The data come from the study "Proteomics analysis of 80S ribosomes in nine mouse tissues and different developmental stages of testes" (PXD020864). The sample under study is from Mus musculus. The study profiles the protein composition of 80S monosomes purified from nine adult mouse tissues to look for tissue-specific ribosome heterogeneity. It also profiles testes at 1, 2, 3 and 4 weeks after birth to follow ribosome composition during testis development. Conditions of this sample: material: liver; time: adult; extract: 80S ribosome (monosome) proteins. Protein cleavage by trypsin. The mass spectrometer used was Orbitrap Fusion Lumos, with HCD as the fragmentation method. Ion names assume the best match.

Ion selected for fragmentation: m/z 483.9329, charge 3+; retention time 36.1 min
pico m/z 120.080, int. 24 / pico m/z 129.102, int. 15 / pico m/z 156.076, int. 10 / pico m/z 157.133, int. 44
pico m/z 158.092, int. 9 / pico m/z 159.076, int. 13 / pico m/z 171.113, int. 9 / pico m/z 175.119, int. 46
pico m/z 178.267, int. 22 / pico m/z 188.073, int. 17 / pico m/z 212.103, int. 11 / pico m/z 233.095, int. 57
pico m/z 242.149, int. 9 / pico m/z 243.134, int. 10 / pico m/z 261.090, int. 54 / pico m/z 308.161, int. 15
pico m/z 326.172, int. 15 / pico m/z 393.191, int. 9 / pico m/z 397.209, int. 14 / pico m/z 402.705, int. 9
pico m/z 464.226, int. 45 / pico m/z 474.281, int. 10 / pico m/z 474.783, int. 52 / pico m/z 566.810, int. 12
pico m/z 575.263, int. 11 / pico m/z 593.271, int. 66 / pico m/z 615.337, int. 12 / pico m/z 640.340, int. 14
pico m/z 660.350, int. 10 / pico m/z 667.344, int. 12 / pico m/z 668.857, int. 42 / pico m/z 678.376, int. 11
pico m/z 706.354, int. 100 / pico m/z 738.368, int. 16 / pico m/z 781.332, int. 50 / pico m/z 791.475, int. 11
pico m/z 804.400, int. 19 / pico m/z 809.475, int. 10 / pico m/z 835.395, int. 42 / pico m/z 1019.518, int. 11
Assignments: y1 at 175.12; y5 at 667.34; y6 at 804.40; y6(2+) at 402.71; y8 at 1019.52; y9(2+) at 566.81; y10(2+) at 640.34; y11(2+) at 668.86; b2 at 171.11; y1-NH3 at 158.09; y11-NH3(2+) at 660.35; F immonium at 120.08
Putative IDs: {"LGFISKHELYSR": 0.99}
Molecular formula: C67H104N18O18
Calculated mass: 1448.7776 Da
Cleavages seen: 7 of 11
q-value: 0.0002
Measured neutral mass: 1448.777 Da
Residues whose order the peaks leave open: S5-K6, E8-S11